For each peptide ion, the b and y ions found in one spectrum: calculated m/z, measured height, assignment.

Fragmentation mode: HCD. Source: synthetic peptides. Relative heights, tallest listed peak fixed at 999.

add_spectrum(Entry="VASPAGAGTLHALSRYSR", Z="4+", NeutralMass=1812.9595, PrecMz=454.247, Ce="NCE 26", masses=np.array([171.11, 175.12, 258.14, 330.51, 355.20, 420.90, 426.23, 426.74, 444.58, 463.58, 463.92, 487.26, 495.27, 519.61, 548.63, 551.81, 581.32, 602.33, 630.84, 666.36, 694.87, 695.38, 730.39, 778.92]), heights=np.array([280, 30, 90, 70, 10, 20, 10, 80, 50, 210, 80, 230, 90, 999, 360, 50, 10, 50, 230, 130, 619, 440, 490, 60]), assignment=["b2", "y1", "b3", "y8 3+", "b4", "y11 3+", "b5", "y7 2+", "y12 3+", "y13 3+", "b15 3+", "y14 3+", "y8 2+", "y15 3+", "y16 3+", "y9 2+", "y4", "y10 2+", "y11 2+", "y12 2+", "y13 2+", "b15 2+", "y14 2+", "y15 2+"])

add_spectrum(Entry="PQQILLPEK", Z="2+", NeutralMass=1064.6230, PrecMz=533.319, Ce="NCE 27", masses=np.array([147.11, 226.12, 276.16, 354.18, 373.21, 467.26, 484.79, 486.29, 580.35, 599.38, 693.43, 712.46, 790.48, 840.52, 919.52, 968.58]), heights=np.array([150, 709, 50, 380, 999, 280, 80, 270, 250, 250, 320, 250, 20, 799, 60, 250]), assignment=["y1", "b2", "y2", "b3", "y3", "b4", "y8 2+", "y4", "b5", "y5", "b6", "y6", "b7", "y7", "b8", "y8"])

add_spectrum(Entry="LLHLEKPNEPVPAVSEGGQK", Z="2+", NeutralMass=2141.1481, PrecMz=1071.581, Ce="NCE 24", masses=np.array([332.19, 364.23, 389.21, 477.32, 518.26, 605.29, 606.36, 704.36, 734.46, 872.45, 889.97, 958.50, 998.53, 1068.57, 1074.59, 1197.61, 1270.72, 1408.71, 1438.81, 1536.80, 1665.84, 1753.95, 1778.93]), heights=np.array([60, 350, 190, 240, 70, 310, 500, 90, 719, 559, 70, 460, 140, 320, 210, 50, 400, 999, 50, 220, 80, 70, 60]), assignment=["y3", "b3", "y4", "b4", "y5", "y6", "b5", "y7", "b6", "y9", "y17 2+", "y18 2+", "b19 2+", "y11", "b9", "y12", "b11", "y14", "b13", "y15", "y16", "b16", "y17"])

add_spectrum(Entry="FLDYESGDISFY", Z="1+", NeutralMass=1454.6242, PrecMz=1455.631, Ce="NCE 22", masses=np.array([376.19, 416.18, 539.25, 668.29, 701.31, 755.32, 788.35, 812.35, 917.39, 927.37, 1040.46, 1080.45, 1127.49, 1195.48, 1274.56]), heights=np.array([10, 30, 10, 110, 20, 140, 190, 70, 60, 539, 999, 60, 400, 30, 330]), assignment=["b3", "y3", "b4", "b5", "y6", "b6", "y7", "b7", "y8", "b8", "b9", "y9", "b10", "y10", "b11"])

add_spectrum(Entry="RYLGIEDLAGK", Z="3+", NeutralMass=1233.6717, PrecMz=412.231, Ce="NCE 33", masses=np.array([147.11, 194.63, 204.13, 275.17, 320.17, 388.26, 433.26, 490.28, 503.28, 603.36, 632.33, 732.40, 745.41, 847.43]), heights=np.array([160, 10, 370, 340, 120, 120, 90, 999, 170, 180, 200, 20, 10, 70]), assignment=["y1", "y4 2+", "y2", "y3", "b2", "y4", "b3", "b4", "y5", "b5", "y6", "b6", "y7", "b7"])

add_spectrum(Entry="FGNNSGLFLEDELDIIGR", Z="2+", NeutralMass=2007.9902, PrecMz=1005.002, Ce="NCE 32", masses=np.array([175.12, 205.10, 232.14, 319.14, 345.22, 433.18, 458.31, 520.22, 573.34, 686.42, 690.32, 815.46, 930.49, 931.47, 1059.53, 1172.62, 1319.68, 1432.77, 1489.79, 1576.82, 1690.86]), heights=np.array([140, 60, 310, 90, 230, 70, 370, 80, 170, 160, 230, 340, 370, 110, 589, 749, 999, 190, 400, 200, 60]), assignment=["y1", "b2", "y2", "b3", "y3", "b4", "y4", "b5", "y5", "y6", "b7", "y7", "y8", "y17 2+", "y9", "y10", "y11", "y12", "y13", "y14", "y15"])

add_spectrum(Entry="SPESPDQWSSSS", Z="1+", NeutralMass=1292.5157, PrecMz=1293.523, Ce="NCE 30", masses=np.array([185.09, 314.13, 401.17, 613.25, 741.30, 893.36, 927.38, 980.40]), heights=np.array([271, 779, 626, 390, 576, 965, 999, 406]), assignment=["b2", "b3", "b4", "b6", "b7", "y8", "b8", "y9"])

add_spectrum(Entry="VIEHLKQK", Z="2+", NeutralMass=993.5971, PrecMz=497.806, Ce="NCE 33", masses=np.array([147.11, 213.16, 240.13, 275.17, 327.21, 342.20, 391.73, 403.27, 448.27, 479.26, 516.35, 592.35, 653.41, 720.44, 782.45, 848.50, 895.54]), heights=np.array([440, 430, 120, 180, 230, 30, 310, 330, 639, 220, 370, 220, 589, 100, 999, 110, 250]), assignment=["y1", "b2", "b4 2+", "y2", "y5 2+", "b3", "y6 2+", "y3", "y7 2+", "b4", "y4", "b5", "y5", "b6", "y6", "b7", "y7"])

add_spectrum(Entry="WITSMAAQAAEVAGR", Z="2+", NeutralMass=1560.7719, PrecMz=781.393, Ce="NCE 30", masses=np.array([175.12, 232.14, 300.17, 303.18, 401.22, 402.25, 472.25, 488.25, 531.29, 602.33, 619.29, 673.36, 690.33, 761.37, 801.42, 872.46, 943.50, 1074.54, 1161.57, 1262.62, 1375.70]), heights=np.array([70, 100, 390, 110, 130, 140, 10, 50, 100, 250, 20, 370, 20, 40, 360, 569, 759, 240, 310, 999, 40]), assignment=["y1", "y2", "b2", "y3", "b3", "y4", "y10 2+", "b4", "y5", "y6", "b5", "y7", "b6", "b7", "y8", "y9", "y10", "y11", "y12", "y13", "y14"])

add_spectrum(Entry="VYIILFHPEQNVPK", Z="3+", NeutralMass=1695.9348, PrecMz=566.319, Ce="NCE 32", masses=np.array([147.11, 244.17, 263.14, 343.23, 376.22, 406.22, 474.75, 548.28, 585.34, 604.82, 661.37, 714.38, 717.91, 799.44, 811.43, 948.49, 1095.56, 1208.64, 1354.72]), heights=np.array([96, 999, 657, 41, 82, 55, 342, 137, 41, 329, 479, 55, 520, 164, 944, 233, 178, 110, 82]), assignment=["y1", "y2", "b2", "y3", "b3", "y7 2+", "y8 2+", "y9 2+", "y5", "y10 2+", "y11 2+", "y6", "y12 2+", "y13 2+", "y7", "y8", "y9", "y10", "b11"])

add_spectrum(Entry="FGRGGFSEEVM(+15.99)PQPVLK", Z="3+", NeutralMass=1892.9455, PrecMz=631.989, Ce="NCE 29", masses=np.array([147.11, 260.20, 341.22, 361.20, 414.74, 419.70, 456.32, 464.27, 484.22, 533.75, 584.38, 607.27, 622.31, 681.43, 709.34, 719.82, 817.89, 828.46, 838.38, 927.53, 967.43, 1056.58, 1066.50, 1213.53, 1438.64]), heights=np.array([70, 60, 140, 20, 130, 60, 380, 40, 290, 110, 20, 80, 100, 999, 80, 10, 20, 320, 220, 90, 599, 30, 170, 100, 10]), assignment=["y1", "y2", "y6 2+", "b3", "y7 2+", "b8 2+", "y4", "y8 2+", "b9 2+", "b10 2+", "y5", "b11 2+", "b6", "y6", "b7", "b13 2+", "b15 2+", "y7", "b8", "y8", "b9", "y9", "b10", "b11", "b13"])

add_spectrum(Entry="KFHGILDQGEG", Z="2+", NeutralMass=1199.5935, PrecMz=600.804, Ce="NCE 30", masses=np.array([205.08, 262.10, 276.17, 348.71, 390.16, 406.23, 413.23, 470.25, 498.77, 505.19, 563.29, 583.34, 618.27, 696.42, 788.38, 811.45, 925.44, 939.50, 996.53, 1072.51]), heights=np.array([183, 266, 200, 67, 266, 649, 633, 666, 782, 150, 999, 682, 200, 616, 100, 766, 200, 549, 583, 33]), assignment=["y2", "y3", "b2", "b6 2+", "y4", "b7 2+", "b3", "b4", "b9 2+", "y5", "b10 2+", "b5", "y6", "b6", "y8", "b7", "y9", "b8", "b9", "y10"])

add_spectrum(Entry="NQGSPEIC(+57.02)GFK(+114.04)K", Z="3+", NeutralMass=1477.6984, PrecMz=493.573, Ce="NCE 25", masses=np.array([147.11, 243.11, 297.17, 300.13, 377.19, 387.16, 389.25, 433.73, 484.22, 536.32, 546.78, 590.29, 593.34, 613.26, 618.81, 682.84, 726.34, 753.37, 866.46]), heights=np.array([120, 330, 40, 50, 370, 240, 110, 160, 70, 200, 819, 120, 999, 659, 190, 150, 200, 989, 190]), assignment=["y1", "b2", "y4 2+", "b3", "y5 2+", "b4", "y2", "y6 2+", "b5", "y3", "y8 2+", "y9 2+", "y4", "b6", "y10 2+", "y11 2+", "b7", "y5", "y6"])

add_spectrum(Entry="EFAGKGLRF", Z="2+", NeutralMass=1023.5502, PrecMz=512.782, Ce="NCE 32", masses=np.array([166.09, 277.12, 310.70, 322.19, 339.21, 348.16, 374.73, 430.24, 435.27, 448.26, 492.29, 620.39, 677.41, 748.45, 859.48, 895.51]), heights=np.array([70, 240, 70, 60, 220, 20, 500, 370, 60, 270, 849, 200, 829, 999, 10, 50]), assignment=["y1", "b2", "y5 2+", "y2", "y6 2+", "b3", "y7 2+", "b8 2+", "y3", "y8 2+", "y4", "y5", "y6", "y7", "b8", "y8"])